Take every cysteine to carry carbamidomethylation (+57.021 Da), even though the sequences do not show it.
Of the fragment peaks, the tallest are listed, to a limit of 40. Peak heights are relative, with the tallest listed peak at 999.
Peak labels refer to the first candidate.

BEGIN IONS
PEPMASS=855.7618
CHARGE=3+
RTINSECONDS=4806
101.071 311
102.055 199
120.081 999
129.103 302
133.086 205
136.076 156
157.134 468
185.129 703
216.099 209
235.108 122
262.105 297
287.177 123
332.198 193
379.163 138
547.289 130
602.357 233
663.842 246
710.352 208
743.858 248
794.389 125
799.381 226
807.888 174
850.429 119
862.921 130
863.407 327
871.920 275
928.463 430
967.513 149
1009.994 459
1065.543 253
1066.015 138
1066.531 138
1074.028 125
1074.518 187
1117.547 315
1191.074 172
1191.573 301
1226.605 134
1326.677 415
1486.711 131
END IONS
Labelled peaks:
  262.105 y2 +NE
  602.357 y5 +KLV
  967.513 y8 +EHV
  1326.677 y11 +PFD
  663.842 y11++
  1486.711 y12 +C
  743.858 y12++
  807.888 y13++ +Q
  871.920 y14++ +Q
  928.463 y15++ +L
  1009.994 y16++ +Y
  1074.028 y17++ +Q
  1117.547 y18++ +S
  1191.074 y19++ +F
  794.389 y19+++
  1226.605 y20++ +A
  185.129 b2 +IA
  332.198 b3 +F
  547.289 b5 +SQ
  710.352 b6 +Y
  1065.543 y9-NH3
  799.381 y13-NH3++
  862.921 y14-H2O++
  863.407 y14-NH3++
  157.134 a2
  216.099 internal SQ
  235.108 internal FS
  379.163 internal SQY
  101.071 Q immonium
  102.055 E immonium
  120.081 F immonium
  136.076 Y immonium
  1191.573 y19++ 13C
Best match: IAFSQYLQQCPFDEHVKLVNE, probability 0.90
Theoretical neutral mass: 2564.2370 Da | Precursor mass error: +10.4 ppm | Explained intensity: 88% | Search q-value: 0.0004 | From protein: Albumin (ALB, P02769) | Taxon: Bos taurus

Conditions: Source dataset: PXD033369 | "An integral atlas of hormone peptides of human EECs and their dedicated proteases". Sample species: Homo sapiens. Experimental condition: genotype: wild type. Measurement was carried out with no protease digestion. Instrument used: Orbitrap Exploris 480.